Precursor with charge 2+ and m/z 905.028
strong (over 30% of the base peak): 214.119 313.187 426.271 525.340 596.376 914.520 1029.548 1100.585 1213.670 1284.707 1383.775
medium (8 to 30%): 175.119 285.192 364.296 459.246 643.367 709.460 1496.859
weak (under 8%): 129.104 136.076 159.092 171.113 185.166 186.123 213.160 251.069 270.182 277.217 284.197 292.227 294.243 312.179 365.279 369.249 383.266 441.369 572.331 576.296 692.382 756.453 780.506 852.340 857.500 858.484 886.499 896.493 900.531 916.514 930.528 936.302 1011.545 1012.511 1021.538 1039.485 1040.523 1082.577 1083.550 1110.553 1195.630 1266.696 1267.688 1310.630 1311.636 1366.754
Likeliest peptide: [Carbamyl]-GIVLVALADGTLAIFHR
Confidence: firm, 99%
PTMs: carbamylation on the N-terminus
Monoisotopic mass: 1808.0309 Da
Bonds covered: 15 of 16
Organism: Homo sapiens
Neutral mass: 1808.041 Da
Order not fixed by the main ion series: G1-I2
Assigned peaks: 171.11 int. VA; 175.12 y1+; 185.17 int. IV-CO; 186.12 a2+; 213.16 int. IV; 214.12 b2+; 284.20 int. LVA; 285.19 a3+; 312.18 y2+; 313.19 b3+; 383.27 int. VLVA; 426.27 b4+; 459.25 y3+; 525.34 b5+; 572.33 y4+; 596.38 b6+; 643.37 y5+; 709.46 b7+; 756.45 y6+; 780.51 b8+; 857.50 y7+; 914.52 y8+; 1011.55 y9-H2O+; 1029.55 y9+; 1082.58 y10-H2O+; 1083.55 y10-NH3+; 1100.59 y10+; 1213.67 y11+; 1266.70 y12-H2O+; 1267.69 y12-NH3+; 1284.71 y12+; 1366.75 y13-NH3+; 1383.78 y13+; 1496.86 y14+

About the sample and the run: The sample analysed here came from Homo sapiens. The sample: strain: U2OS; treatment: hydroxyurea; time: 2 h; extract: His10-SUMO-2 conjugate purification (denaturing). Digestion protease: trypsin. Note that fragmentation was by HCD.